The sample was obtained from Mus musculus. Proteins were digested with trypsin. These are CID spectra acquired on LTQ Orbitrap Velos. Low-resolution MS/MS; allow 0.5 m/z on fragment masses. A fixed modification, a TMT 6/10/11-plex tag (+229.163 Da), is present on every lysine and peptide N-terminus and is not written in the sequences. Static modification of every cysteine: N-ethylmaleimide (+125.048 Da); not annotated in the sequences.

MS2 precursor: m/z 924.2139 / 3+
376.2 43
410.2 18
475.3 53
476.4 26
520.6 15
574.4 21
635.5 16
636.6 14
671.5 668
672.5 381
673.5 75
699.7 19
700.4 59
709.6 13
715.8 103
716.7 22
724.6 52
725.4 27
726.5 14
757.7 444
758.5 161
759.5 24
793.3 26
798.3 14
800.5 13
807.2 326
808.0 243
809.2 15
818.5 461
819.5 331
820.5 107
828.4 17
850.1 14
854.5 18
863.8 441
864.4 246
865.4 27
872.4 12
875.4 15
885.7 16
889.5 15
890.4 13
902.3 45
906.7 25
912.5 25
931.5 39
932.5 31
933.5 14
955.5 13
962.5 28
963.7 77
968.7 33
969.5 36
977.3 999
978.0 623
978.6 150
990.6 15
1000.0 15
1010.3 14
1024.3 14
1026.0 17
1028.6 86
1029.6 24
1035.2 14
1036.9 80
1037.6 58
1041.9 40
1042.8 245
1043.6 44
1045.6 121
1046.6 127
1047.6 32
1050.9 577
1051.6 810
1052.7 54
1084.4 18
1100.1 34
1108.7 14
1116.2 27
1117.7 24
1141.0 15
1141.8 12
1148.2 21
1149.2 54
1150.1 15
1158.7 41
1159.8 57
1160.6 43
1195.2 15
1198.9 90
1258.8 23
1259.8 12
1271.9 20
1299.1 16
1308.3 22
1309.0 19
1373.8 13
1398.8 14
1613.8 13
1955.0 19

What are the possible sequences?
HKPAFTEEDVLNIFPVVK 99%

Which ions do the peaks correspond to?
376.2 = y1, 475.3 = y2, 574.4 = y3, 671.5 = y4, 672.5 = y4 13C, 724.6 = b2, 725.4 = b2 13C, 757.7 = b9²⁺, 807.2 = b10²⁺, 818.5 = y5, 863.8 = b11²⁺, 864.4 = a4, 977.3 = b13²⁺, 1028.6 = y7-NH3, 1029.6 = y7-NH3 13C, 1045.6 = y7, 1050.9 = b14²⁺, 1158.7 = y8

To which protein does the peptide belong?
Clustered mitochondria protein homolog (Cluh, Q5SW19), residues 954 to 971.

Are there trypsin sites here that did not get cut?
No, none.

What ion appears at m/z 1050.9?
m/z 1050.9 represents b14²⁺, namely the first 14 residues (HKPAFTEEDVLNIF), charge 2+.